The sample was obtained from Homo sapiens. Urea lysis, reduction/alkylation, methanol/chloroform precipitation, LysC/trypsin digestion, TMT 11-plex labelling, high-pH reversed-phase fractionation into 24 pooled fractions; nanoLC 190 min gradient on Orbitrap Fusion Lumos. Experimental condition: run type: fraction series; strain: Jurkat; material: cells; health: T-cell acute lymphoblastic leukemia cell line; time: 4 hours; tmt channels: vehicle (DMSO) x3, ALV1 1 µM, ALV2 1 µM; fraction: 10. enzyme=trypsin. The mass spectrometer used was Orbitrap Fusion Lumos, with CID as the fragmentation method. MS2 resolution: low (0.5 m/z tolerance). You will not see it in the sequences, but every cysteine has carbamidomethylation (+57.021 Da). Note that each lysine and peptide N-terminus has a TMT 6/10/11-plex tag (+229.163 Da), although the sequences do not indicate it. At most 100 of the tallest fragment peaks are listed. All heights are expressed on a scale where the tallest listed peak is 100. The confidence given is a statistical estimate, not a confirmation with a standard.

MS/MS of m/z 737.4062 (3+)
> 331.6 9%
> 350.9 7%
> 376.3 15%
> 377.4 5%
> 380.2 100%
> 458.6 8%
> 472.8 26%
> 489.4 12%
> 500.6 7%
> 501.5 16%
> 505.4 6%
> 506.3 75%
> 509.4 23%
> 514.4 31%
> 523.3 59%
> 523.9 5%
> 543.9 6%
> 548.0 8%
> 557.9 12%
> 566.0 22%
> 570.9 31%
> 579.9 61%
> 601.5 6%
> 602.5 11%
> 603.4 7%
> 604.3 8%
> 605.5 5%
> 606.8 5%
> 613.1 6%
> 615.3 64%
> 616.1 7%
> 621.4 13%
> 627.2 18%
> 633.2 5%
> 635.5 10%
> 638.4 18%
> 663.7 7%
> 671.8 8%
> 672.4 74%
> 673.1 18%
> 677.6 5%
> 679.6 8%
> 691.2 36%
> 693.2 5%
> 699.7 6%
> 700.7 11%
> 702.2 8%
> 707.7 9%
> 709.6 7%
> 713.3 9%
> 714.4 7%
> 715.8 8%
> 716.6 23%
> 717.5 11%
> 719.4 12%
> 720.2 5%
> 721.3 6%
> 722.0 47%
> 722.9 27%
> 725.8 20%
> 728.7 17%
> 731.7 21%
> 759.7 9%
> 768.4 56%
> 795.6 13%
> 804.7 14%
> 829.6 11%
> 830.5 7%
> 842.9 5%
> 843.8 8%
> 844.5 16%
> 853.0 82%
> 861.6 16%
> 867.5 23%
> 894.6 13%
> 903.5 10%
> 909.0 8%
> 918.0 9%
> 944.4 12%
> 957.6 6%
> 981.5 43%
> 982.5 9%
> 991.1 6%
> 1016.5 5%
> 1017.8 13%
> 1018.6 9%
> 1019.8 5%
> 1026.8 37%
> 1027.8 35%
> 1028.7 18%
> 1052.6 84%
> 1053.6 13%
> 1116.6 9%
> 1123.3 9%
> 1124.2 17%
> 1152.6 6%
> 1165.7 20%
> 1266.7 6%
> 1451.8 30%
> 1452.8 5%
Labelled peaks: 506.3 = y4, 621.4 = y5 +D, 768.4 = y6 +F, 867.5 = y7 +V, 981.5 = y8 +N, 1052.6 = y9 +A, 1165.7 = y10 +I, 1266.7 = y11 +T, 691.2 = y12²⁺ +N, 1451.8 = y13 +A, 759.7 = b3 +KGD, 380.2 = b3²⁺, 472.8 = b5²⁺ +AN, 523.3 = b6²⁺ +T, 579.9 = b7²⁺ +I, 615.3 = b8²⁺ +A, 672.4 = b9²⁺ +N, 722.0 = b10²⁺ +V, 795.6 = b11²⁺ +F, 853.0 = b12²⁺ +D, 903.5 = b13²⁺ +T, 604.3 = y5-NH3, 894.6 = b13-H2O²⁺, 982.5 = y8 isotope, 1053.6 = y9 isotope, 1452.8 = y13 isotope
Top candidate: KGDANTIANVFDTVMR - 99%
PTMs: only the fixed ones | Calculated monoisotopic mass: 2209.1931 Da | Error: +1.7 ppm | Matched intensity: 53% | Bond coverage: 11 of 15 | Taxon: Homo sapiens | Residues the ladder does not order: K1-D3, V14-R16